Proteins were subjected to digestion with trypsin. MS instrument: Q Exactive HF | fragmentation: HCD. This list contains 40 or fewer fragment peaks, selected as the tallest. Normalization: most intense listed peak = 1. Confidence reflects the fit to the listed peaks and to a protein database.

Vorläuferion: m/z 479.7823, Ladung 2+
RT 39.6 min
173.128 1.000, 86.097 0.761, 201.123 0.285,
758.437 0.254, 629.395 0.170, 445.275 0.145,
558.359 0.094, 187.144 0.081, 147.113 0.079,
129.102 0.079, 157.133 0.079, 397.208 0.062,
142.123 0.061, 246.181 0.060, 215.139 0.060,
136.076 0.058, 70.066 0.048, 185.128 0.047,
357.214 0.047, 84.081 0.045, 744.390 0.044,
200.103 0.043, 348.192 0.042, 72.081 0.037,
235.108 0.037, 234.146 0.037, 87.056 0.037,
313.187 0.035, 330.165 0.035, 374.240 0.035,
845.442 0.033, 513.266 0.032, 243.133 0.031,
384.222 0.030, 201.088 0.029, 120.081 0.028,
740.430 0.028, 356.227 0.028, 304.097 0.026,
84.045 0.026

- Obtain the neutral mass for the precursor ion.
  957.550 Da = 2 × (m/z − 1.00728).

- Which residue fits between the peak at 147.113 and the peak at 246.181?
  The difference is 99.068, which corresponds to valine (V), residue mass 99.068.

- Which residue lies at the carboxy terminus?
  K = lysine.

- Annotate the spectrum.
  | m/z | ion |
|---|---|
| 72.08 | V immonium |
| 84.05 | E-H2O immonium |
| 84.08 | K-NH3 immonium |
| 86.10 | L/I immonium |
| 129.10 | y1-H2O+ |
| 147.11 | y1+ |
| 157.13 | internal AL-CO |
| 173.13 | a2+ |
| 185.13 | internal AL |
| 200.10 | internal AQ |
| 201.09 | internal EA |
| 201.12 | b2+ |
| 215.14 | internal LE-CO |
| 243.13 | internal LE |
| 246.18 | y2+ |
| 313.19 | internal LAQ |
| 330.17 | b3+ |
| 356.23 | y3-H2O+ |
| 357.21 | y3-NH3+ |
| 374.24 | y3+ |
| 384.22 | internal ALAQ |
| 445.28 | y4+ |
| 558.36 | y5+ |
| 629.40 | y6+ |
| 740.43 | y7-H2O+ |
| 758.44 | y7+ |

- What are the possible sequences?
  #1 SLEALAQVK, probability 0.99

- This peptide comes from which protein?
  Phage shock protein A (SAMN05192540_3094, A0A1H4S9K9, Maribacter dokdonensis), residues 43 to 51.

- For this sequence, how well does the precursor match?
  With a calculated m/z of 479.7820, the error comes to +0.6 ppm.

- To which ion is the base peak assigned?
  Ion a2+ is the peak at m/z 173.128: the first 2 residues (SL), charge 1+, minus CO.

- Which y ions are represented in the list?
  y1, y2, y3, y4, y5, y6 and y7.